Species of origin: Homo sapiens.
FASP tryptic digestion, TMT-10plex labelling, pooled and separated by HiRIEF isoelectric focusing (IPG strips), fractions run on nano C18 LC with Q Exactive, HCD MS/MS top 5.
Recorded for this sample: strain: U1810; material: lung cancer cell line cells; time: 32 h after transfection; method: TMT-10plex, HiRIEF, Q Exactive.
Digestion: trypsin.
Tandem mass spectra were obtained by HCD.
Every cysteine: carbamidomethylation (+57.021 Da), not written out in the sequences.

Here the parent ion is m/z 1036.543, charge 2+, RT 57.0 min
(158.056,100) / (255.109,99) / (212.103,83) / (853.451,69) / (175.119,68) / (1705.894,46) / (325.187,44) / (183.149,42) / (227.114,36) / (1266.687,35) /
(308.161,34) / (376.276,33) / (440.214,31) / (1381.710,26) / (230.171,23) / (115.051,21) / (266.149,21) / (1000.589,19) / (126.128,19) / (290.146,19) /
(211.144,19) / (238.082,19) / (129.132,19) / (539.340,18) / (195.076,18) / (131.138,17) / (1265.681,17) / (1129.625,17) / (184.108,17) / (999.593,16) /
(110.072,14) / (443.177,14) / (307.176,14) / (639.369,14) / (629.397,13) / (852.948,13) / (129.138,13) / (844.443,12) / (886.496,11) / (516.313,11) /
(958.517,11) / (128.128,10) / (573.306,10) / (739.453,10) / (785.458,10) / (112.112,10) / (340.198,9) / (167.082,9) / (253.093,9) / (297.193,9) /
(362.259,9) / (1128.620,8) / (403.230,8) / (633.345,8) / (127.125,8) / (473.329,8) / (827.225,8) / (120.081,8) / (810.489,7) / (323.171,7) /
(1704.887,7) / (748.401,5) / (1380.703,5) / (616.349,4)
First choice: (+43.01)-NPLPNIDHELQELLIDR (very strong, 99%)
Modifications: carbamylation on the N-terminus
Chemical formula: C90H146N26O30
Theoretical neutral mass: 2071.0698 Da
Backbone bonds with an ion: 13 of 16
Source protein: RNA-binding protein NOB1 (NOB1, Q9ULX3)
Position in protein: 162-178
Taxon: Homo sapiens
Order not fixed by the main ion series: P4-I6, Q11-E12
Fragment assignments:
m/z 175.119: y1
m/z 290.146: y2
m/z 403.230: y3
m/z 516.313: y4
m/z 629.397: y5
m/z 886.496: y7
m/z 999.593: y8
m/z 1128.620: y9
m/z 1265.681: y10
m/z 633.345: y10(2+)
m/z 1380.703: y11
m/z 1704.887: y14
m/z 852.948: y14(2+)
m/z 158.056: b1
m/z 255.109: b2
m/z 844.443: y14-NH3(2+)
m/z 238.082: b2-NH3
m/z 227.114: a2
m/z 340.198: a3
m/z 325.187: int(LPN)
m/z 440.214: int(PNID)
m/z 110.072: imm(H)
m/z 1000.589: y8+i